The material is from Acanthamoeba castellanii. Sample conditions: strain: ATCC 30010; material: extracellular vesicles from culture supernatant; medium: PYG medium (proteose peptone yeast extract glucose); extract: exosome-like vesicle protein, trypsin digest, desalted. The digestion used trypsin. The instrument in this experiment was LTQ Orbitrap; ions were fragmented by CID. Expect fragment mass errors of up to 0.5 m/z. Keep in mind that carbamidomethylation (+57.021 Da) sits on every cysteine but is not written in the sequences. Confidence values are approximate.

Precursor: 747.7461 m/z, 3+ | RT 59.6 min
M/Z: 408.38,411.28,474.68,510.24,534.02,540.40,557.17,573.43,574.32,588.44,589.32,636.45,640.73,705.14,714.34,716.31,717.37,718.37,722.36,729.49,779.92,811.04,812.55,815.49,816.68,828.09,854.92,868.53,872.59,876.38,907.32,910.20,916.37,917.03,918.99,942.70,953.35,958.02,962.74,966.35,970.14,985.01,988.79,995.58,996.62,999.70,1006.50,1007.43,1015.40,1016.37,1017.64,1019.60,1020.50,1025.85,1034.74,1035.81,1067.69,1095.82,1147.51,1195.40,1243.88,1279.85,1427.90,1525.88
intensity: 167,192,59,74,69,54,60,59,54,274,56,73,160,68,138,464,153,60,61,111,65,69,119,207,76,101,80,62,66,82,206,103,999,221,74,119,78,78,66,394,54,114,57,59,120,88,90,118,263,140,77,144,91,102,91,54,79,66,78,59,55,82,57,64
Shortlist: {"VLVVPTESGLVQGFVQNDLAR": "high"}
Modifications: none
Elemental formula: C100H165N27O31
Theoretical neutral mass: 2240.2165 Da
Precursor error: -0.0 ppm
Intensity explained: 48%
Backbone bonds with an ion: 9 of 20
Protein: Carboxylic ester hydrolase (ACA1_183640, L8H9L6)
Taxon: Acanthamoeba castellanii
Observed mass: 2240.216 Da
Order taken from the database: V1-L2, P5-L10, N17-R21
Peak assignments:
916.37  y17(2+)
716.31  y6
588.44  y5
1015.40  y19(2+)
815.49  y7
411.28  b4
408.38  y7(2+)
640.73  b13(2+)
717.37  y6+i
1019.60  y9
714.34  b14(2+)
1020.50  y9+i
1279.85  b13
1147.51  y10
816.68  y7+i
705.14  b14-H2O(2+)
962.74  y8
1525.88  b15
995.58  b10
589.32  y5+i